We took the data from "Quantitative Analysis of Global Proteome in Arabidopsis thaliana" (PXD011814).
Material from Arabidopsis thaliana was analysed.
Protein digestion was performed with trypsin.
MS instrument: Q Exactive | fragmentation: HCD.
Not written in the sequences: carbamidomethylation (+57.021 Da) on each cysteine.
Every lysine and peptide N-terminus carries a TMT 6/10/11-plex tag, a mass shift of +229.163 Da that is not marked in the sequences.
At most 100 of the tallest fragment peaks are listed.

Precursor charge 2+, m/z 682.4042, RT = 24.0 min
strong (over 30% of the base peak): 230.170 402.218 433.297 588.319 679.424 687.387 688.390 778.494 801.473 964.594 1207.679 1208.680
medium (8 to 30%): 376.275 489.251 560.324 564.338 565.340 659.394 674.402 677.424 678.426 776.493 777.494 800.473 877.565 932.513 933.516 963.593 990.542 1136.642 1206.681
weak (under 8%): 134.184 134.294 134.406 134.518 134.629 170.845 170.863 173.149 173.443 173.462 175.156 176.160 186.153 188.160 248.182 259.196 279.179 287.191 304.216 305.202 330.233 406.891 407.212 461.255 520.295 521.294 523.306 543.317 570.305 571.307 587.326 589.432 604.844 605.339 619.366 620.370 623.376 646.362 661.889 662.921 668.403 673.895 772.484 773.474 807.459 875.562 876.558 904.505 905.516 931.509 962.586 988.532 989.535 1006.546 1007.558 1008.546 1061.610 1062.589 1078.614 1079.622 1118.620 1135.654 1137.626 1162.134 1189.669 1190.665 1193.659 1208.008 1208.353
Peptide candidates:
* GDSVVLMGK (prob. 0.99)
Mods: only the fixed ones; Chemical formula: C54[13C]8H108N12[15N]2O17S; Theoretical neutral mass: 1362.7947 Da; Precursor mass error: -0.6 ppm; Intensity explained: 38%; Bonds covered: 8 of 8; Observed mass: 1362.794 Da; Stretches of unproven order: none
Fragment ions: cleaved tag (230.170) | a1+ (259.196) | b1+ (287.191) | y1+ (376.275) | b2+ (402.218) | y2+ (433.297) | a3+ (461.255) | b3+ (489.251) | a4+ (560.324) | y3+ (564.338) | b4-H2O+ (570.305) | b4+ (588.319) | a5+ (659.394) | prec-NH3++ (673.895) | y4+ (677.424) | b5+ (687.387) | y5+ (776.493) | b6+ (800.473) | y6+ (875.562) | b7+ (931.509) | y7+ (962.586) | b8+ (988.532)